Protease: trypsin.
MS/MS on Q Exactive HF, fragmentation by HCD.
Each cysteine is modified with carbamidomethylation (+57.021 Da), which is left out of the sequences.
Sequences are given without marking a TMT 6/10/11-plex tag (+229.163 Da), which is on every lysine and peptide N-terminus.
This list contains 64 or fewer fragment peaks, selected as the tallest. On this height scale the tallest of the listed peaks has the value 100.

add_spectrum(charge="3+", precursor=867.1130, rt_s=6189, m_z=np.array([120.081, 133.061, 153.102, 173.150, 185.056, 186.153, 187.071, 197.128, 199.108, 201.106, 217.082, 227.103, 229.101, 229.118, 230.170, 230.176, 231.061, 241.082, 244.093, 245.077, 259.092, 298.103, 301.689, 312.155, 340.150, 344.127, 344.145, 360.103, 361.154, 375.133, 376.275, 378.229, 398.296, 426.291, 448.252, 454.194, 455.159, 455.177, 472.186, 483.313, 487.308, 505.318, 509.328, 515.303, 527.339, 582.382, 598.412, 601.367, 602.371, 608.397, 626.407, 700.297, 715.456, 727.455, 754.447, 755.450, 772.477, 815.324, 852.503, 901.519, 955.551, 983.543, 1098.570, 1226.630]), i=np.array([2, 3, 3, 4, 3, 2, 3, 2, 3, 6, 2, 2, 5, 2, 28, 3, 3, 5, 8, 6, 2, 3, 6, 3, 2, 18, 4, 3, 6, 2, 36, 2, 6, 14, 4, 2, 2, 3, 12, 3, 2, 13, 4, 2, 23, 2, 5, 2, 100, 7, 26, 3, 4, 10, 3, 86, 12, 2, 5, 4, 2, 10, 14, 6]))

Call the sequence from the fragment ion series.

The precursor at m/z 867.1130 with charge 3+ has a neutral mass of 2598.317 Da.

Take water plus a proton (19.018) as the start and read the y series from the C-terminus:
y1 376.275: +357.257 = K(+229.16)
y2 505.318: +129.043 = E
y3 602.371: +97.053 = P
y4 715.456: +113.085 = L/I
y5 772.477: +57.021 = G
y6 901.519: +129.042 = E
The whole peptide (MH+) lies 1697.81 above the last y ion, matching an open gap

b series from the N-terminal end, starting value H+ (1.007):
b2 426.291: +425.284 = a mass that would fit P + V, after taking off the terminal +229.16
b3 527.339: +101.048 = T
b4 626.407: +99.068 = V
b5 755.450: +129.043 = E
b6 852.503: +97.053 = P
b7 983.543: +131.040 = M
b8 1098.570: +115.027 = D
b9 1226.630: +128.060 = Q

Between the cleavages of b 1226.630 and y 901.519, by the precursor mass: 472.18 = an open gap

Putting the steps together: [425.284]TVEPMDQ[472.18]EGLPEK. This is not a full sequence. L is written for L/I.

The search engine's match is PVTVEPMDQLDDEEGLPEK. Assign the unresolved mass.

425.284: (tmt)-PV, 425.284 by calculation
472.18: LDDE, 472.181 by calculation
Peptide mass: 2598.314 Da (calculated).

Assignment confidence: confident
Ion assignments: y3+ = 602.37, b5+ = 755.45, y1+ = 376.28, tag ion = 230.17, b4+ = 626.41, b3+ = 527.34, PMD internal = 344.13, b2+ = 426.29, b8+ = 1098.57, y2+ = 505.32, PMDQ internal = 472.19, y5+ = 772.48, a5+ = 727.46, b7+ = 983.54, DQ internal = 244.09, b4-H2O+ = 608.40, DE internal = 245.08, a2+ = 398.30, b9+ = 1226.63, PM-CO internal = 201.11, y3++ = 301.69, a4+ = 598.41, EE-H2O internal = 241.08, PM internal = 229.10, b6+ = 852.50, b3-H2O+ = 509.33, y6+ = 901.52, LDD internal = 344.15, y4+ = 715.46, DD internal = 231.06, EG internal = 187.07, DDE internal = 360.10, PMDQLD internal = 700.30, EP-CO internal = 199.11, EE internal = 259.09, y5-NH3++ = 378.23, VE internal = 229.12, MDQ internal = 375.13, EP internal = 227.10, DE-CO internal = 217.08, a7+ = 955.55, y2-H2O+ = 487.31